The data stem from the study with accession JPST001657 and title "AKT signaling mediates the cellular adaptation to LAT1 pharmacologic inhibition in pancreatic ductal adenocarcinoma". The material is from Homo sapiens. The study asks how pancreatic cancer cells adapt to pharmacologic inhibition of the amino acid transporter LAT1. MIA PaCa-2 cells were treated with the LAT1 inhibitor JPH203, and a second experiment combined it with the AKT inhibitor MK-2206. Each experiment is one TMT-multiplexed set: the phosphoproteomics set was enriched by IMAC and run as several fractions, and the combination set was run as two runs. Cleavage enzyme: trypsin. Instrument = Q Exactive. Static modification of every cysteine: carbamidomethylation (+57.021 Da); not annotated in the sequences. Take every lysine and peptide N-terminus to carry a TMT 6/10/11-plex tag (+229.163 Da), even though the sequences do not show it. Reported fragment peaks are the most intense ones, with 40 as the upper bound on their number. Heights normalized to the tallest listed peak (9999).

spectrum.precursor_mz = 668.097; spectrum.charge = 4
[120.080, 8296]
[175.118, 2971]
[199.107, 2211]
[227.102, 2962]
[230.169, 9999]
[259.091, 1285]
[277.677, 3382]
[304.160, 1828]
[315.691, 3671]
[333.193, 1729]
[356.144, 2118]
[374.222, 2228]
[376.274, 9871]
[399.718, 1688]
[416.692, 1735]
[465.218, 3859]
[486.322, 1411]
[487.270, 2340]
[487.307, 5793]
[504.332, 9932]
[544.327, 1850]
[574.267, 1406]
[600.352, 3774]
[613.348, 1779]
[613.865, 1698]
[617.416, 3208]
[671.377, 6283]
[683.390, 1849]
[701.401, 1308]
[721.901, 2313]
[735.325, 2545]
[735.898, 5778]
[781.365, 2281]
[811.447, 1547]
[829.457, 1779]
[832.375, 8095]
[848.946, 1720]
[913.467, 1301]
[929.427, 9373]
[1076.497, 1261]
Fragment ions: 376.274: y(1); 504.332: y(2); 617.416: y(3); 374.222: b(2); 487.307: b(3); 544.327: b(4); 486.322: y(2)-H2O; 613.348: b(5)-H3PO4; 613.865: b(9)-H3PO4 2+; 671.377: b(10)-H3PO4 2+; 735.898: b(11)-H3PO4 2+; 848.946: b(13)-H3PO4 2+; 913.467: b(14)-H3PO4 2+; 356.144: EPE internal; 230.169: tag ion
Proposed peptide: GSLGS(ph)QGAKDEPEEELQK
Reliability: 0.99
Theoretical neutral mass: 2668.3565 Da; Explained intensity: 46%; Bond coverage: 6 of 17; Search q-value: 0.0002; Taxon: Homo sapiens